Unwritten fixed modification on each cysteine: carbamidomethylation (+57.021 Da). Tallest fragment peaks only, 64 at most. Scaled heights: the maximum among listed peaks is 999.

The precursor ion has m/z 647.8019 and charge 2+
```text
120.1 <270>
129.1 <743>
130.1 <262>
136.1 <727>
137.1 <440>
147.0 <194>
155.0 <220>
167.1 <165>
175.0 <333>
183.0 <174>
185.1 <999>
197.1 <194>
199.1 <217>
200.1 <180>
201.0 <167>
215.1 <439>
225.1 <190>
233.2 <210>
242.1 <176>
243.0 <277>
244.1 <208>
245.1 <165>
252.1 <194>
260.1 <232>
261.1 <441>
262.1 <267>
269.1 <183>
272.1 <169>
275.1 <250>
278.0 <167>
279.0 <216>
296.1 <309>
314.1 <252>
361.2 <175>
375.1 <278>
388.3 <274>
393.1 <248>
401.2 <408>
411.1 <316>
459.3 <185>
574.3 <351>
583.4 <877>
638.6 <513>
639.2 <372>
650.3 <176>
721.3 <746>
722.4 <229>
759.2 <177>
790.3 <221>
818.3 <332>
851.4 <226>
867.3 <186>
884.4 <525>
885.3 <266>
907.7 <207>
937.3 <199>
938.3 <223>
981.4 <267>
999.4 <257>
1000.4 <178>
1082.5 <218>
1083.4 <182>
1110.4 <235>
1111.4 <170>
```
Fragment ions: y1+ 185.1; y2+ 314.1; y5+ 721.3; y5++ 361.2; y6+ 884.4; y7+ 999.4; y8++ 583.4; b2+ 296.1; b3+ 411.1; b4+ 574.3; b6+ 818.3; b7+ 981.4; b8+ 1110.4; y1-H2O+ 167.1; y6-NH3+ 867.3; b2-H2O+ 278.0; b2-NH3+ 279.0; b3-H2O+ 393.1; a6+ 790.3; precursor-H2O++ 638.6; immonium F 120.1; immonium Y 136.1; y5+ 13C 722.4; y6+ 13C 885.3; y7+ 13C 1000.4; b8+ 13C 1111.4
Putative peptide: ER[Label:13C(6)15N(4)]DYPFYER[Label:13C(6)15N(4)] (99%)
Formula: C46[13C]12H79N7[15N]8O18
Share of listed intensity explained: 49%
Backbone bonds with an ion: 7 of 8
Taxon: Homo sapiens
Residues whose order the peaks leave open: P5-F6

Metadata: The sample under study is from Homo sapiens. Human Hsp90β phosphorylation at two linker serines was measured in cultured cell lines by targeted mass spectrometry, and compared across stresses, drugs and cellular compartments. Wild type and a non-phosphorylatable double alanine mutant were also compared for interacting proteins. Acquisition instrument: Orbitrap Fusion. Fragment m/z values are accurate only to about 0.5.